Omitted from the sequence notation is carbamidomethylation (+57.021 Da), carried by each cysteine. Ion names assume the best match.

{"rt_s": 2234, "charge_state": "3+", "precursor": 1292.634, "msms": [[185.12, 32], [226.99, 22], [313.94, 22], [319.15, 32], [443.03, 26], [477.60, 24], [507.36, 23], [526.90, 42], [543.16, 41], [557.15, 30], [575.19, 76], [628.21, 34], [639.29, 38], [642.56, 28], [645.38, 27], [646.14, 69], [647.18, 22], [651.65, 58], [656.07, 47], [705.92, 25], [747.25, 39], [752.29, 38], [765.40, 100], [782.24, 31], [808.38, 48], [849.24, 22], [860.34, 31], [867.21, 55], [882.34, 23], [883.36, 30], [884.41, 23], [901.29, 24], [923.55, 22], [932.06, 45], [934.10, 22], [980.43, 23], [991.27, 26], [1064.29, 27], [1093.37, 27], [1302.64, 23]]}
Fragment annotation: 319.15 y3+ +ATK; 575.19 y7+; 646.14 y8+ +A; 747.25 y9+ +T; 860.34 y10+ +L; 1302.64 y14+; 651.65 y14++; 808.38 y17++ +SPE; 543.16 b5+; 883.36 b8+ +INI; 557.15 y7-H2O+; 752.29 b7-H2O+; 628.21 y8-H2O+ or a6+; 647.18 y8+ iso1
Assignment: LTDNVINIQAISDSSDEGLGSMSPEPMTLLTAGGAAATK
How sure: 0.90
Monoisotopic mass: 3874.8816 Da
Matched intensity: 41%
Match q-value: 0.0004
From protein: Activator protein 4 (crp, Q9V406)
Organism: Drosophila melanogaster
Residues the ladder does not order: L1-V5, I6-I8, Q9-M22, S23-E25, P26-L29, G33-A36, A37-K39

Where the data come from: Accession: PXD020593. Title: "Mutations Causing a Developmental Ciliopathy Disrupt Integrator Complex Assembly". The study's record names Drosophila melanogaster and Homo sapiens. Recorded for this sample: strain: S2. Proteolytic enzyme: trypsin. Measured on Orbitrap Fusion. Expect fragment mass errors of up to 0.5 m/z.